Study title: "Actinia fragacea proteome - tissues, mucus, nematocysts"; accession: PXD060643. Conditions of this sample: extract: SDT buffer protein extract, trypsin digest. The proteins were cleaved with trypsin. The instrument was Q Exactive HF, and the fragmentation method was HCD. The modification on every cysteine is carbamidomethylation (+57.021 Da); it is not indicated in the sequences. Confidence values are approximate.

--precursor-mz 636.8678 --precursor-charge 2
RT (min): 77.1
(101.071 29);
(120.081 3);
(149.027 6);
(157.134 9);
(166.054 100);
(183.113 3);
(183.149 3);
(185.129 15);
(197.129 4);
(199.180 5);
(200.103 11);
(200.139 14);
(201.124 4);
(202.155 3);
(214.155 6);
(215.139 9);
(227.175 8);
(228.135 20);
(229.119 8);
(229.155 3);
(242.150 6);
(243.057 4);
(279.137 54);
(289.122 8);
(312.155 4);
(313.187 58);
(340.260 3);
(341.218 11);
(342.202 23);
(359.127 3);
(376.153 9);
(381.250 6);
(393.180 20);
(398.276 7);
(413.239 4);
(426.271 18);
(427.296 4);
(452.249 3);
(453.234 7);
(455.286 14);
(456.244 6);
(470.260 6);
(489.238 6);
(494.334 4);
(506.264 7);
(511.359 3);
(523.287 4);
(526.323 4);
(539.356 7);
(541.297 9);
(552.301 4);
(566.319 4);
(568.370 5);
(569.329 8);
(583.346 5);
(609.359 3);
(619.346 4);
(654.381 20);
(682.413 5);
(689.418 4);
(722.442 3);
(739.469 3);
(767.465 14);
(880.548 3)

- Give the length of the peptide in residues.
  The peptide is 11 residues long.

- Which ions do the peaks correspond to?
  101.071 → immonium Q
157.134 → a2
166.054 → y1
185.129 → b2
199.180 → int(IL-28)
200.103 → int(AQ)
200.139 → int(IN-28)
201.124 → int(LD-28)
214.155 → int(QI-28)
215.139 → y2-64
227.175 → int(IL)
228.135 → int(IN)
229.119 → int(LD)
242.150 → int(QI)
279.137 → y2
313.187 → b3
341.218 → int(LIN)
342.202 → int(ILD)
376.153 → y3-17
393.180 → y3
398.276 → a4
426.271 → b4
455.286 → int(ILDL)
456.244 → int(DLIN)
470.260 → int(QILD)
489.238 → y4-17
506.264 → y4
511.359 → a5
539.356 → b5
619.346 → y5
654.381 → b6
739.469 → a7
767.465 → b7
880.548 → b8

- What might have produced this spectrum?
  IAQILDLINLM[+15.9949]
Confidence in the match: 0.99
Runners-up: none found

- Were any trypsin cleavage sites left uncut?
  None were missed.

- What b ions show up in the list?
  b2, b3, b4, b5, b6, b7 and b8.

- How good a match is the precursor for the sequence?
  +4.0 ppm, based on a calculated m/z of 636.8652.

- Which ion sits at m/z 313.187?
  m/z 313.187, ion b3, the first 3 residues (IAQ), charge 1+.